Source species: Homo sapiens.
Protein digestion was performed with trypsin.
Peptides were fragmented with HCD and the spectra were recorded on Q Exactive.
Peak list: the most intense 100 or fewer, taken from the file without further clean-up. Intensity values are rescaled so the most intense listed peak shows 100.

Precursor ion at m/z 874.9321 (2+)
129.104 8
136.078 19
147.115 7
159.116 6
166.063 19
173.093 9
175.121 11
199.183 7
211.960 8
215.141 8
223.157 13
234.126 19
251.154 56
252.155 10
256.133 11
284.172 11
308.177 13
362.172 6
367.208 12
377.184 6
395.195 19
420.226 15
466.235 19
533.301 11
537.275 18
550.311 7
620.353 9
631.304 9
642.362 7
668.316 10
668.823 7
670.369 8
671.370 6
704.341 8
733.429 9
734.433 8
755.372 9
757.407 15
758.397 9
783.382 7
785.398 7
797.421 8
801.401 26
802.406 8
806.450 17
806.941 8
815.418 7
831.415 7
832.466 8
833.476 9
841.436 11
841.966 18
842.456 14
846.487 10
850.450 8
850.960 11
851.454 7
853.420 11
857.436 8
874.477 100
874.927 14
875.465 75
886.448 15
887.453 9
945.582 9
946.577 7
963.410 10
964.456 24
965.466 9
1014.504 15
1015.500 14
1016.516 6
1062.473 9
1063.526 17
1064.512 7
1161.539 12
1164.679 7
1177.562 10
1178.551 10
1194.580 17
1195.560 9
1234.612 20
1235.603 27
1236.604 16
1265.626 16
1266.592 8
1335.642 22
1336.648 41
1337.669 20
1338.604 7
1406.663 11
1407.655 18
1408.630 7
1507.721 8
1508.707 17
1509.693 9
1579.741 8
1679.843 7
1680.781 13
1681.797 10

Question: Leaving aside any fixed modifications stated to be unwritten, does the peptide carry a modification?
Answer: Negative.

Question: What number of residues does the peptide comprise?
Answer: Peptide length = 16 residues.

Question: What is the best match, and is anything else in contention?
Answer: EPSVAAMVYPFTGDHK [confident, 99%]

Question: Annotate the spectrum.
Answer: 1336.648 y12, 801.401 y7, 964.456 y8, 466.235 b5-18, 395.195 b4-18, 136.078 Y immonium, 537.275 b6-18, 1194.580 y10, 1063.526 y9, 1265.626 y11, 874.927 p(2+), 284.172 y2, 668.316 b7-18, 1177.562 y10-17, 965.466 y8 isotope, 129.104 y1-18, 802.406 y7 isotope, 704.341 y6, 147.115 y1, 783.382 y7-18, 785.398 b8

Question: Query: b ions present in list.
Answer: b8.

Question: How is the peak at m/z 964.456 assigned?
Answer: m/z 964.456 is labelled y8, which refers to the last 8 residues (YPFTGDHK), charge 1+.

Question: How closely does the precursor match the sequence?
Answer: The expected m/z is 874.9193, making the error +14.7 ppm.